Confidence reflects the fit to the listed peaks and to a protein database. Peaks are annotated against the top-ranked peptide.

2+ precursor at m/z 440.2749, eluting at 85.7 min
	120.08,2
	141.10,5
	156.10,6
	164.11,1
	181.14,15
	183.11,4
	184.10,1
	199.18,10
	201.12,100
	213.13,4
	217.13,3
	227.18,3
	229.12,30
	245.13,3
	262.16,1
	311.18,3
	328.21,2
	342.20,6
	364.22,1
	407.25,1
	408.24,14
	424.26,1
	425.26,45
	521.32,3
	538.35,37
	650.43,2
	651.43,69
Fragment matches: 181.14: y1, 328.21: y2, 425.26: y3, 538.35: y4, 651.43: y5, 229.12: b2, 342.20: b3, 164.11: y1-NH3, 311.18: y2-NH3, 407.25: y3-H2O, 408.24: y3-NH3, 521.32: y4-NH3, 201.12: a2, 199.18: II-CO internal, 217.13: PF-CO internal, 227.18: II internal, 245.13: PF internal, 120.08: Imm-F
Candidate: DIILPFR(+6) (confidence 99%)
Modified residues: a heavy SILAC label on R7; Calculated mass: 878.5321 Da; Explained intensity: 93%; Cleavages seen: 5 of 6; Measured neutral mass: 878.535 Da

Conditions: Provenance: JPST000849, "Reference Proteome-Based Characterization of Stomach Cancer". The sample was sourced from Homo sapiens. Recorded for this sample: strain: SNU-16; material: cells; health: stomach cancer; fraction: fraction 6. The sample was digested using trypsin. Instrument = Q Exactive; fragmentation = HCD.